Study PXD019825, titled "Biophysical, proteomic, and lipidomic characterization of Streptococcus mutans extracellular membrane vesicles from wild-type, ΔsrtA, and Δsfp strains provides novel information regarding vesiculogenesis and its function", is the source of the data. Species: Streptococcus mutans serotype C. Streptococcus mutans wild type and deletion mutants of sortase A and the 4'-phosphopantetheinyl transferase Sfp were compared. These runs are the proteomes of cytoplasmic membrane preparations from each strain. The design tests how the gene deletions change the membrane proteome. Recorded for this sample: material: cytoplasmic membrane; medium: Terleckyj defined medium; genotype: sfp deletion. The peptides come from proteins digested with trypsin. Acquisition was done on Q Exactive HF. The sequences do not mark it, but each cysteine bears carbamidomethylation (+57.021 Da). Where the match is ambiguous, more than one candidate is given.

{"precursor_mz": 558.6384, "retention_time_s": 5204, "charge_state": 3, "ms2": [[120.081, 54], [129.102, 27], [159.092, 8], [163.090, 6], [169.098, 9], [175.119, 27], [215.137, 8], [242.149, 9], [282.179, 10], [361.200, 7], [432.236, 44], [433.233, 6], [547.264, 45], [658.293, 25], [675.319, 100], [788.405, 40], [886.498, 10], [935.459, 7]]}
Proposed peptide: IEKPALSFLQDAWR - 0.99
Mods: none
Elemental formula: C78H120N20O21
Theoretical neutral mass: 1672.8937 Da
Matched intensity: 91%
Bonds covered: 7 of 13
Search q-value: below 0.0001
Precursor neutral mass: 1672.893 Da
Fragment assignments: y(1) at 175.12 | y(2) at 361.20 | y(3) at 432.24 | y(4) at 547.26 | y(5) at 675.32 | y(6) at 788.41 | y(7) at 935.46 | b(8) at 886.50 | y(5)-NH3 at 658.29 | a(2) at 215.14 | internal PA at 169.10 | internal LQ at 242.15 | internal PAL at 282.18 | imm F at 120.08 | imm W at 159.09